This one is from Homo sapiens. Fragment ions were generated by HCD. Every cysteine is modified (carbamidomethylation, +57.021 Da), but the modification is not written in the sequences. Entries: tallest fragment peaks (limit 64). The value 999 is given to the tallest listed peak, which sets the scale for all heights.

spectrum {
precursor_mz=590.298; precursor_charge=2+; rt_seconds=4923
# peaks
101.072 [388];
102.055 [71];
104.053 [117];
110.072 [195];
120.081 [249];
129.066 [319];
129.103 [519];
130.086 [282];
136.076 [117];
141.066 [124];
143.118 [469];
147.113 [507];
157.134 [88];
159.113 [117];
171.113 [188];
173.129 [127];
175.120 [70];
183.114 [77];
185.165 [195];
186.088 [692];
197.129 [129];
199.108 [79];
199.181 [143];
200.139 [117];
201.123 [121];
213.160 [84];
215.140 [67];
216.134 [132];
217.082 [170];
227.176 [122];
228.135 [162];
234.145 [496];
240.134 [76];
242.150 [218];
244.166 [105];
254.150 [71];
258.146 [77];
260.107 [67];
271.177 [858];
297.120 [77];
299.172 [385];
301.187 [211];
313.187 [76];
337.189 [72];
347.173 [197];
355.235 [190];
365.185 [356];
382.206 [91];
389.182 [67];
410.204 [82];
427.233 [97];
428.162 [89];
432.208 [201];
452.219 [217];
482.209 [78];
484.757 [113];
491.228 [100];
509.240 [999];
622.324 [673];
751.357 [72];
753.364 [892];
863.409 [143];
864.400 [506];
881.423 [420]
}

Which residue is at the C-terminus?
K = lysine.

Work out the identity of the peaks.
147.113 is y1 +K, 234.145 is y2 +S, 365.185 is y3 +M, 452.219 is y4 +S, 509.240 is y5 +G, 622.324 is y6 +I, 753.364 is y7 +M, 881.423 is y8 +Q, 129.066 is b2 +AG, 186.088 is b3 +G, 299.172 is b4 +L, 427.233 is b5 +Q, 129.103 is y1-18, 130.086 is y1-17, 216.134 is y2-18, 347.173 is y3-18, 491.228 is y5-18, 863.409 is y8-18, 864.400 is y8-17, 432.208 is y8-18^2, 410.204 is b5-17, 101.072 is a2, 271.177 is a4, 143.118 is int. GL-28, 171.113 is int. GL, 228.135 is int. GGL, 240.134 is int. IGS-18, 242.150 is int. LQ, 258.146 is int. IGS, 260.107 is int. QM, 104.053 is M immonium

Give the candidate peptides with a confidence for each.
AGGLQMIGSMSK
Certainty: secure

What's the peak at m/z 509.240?
That's y5 at m/z 509.240, in other words the last 5 residues (GSMSK), charge 1+.

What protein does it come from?
Alanine--glyoxylate aminotransferase (AGXT, P21549), residues 40 to 51.

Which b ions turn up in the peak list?
b2, b3, b4 and b5.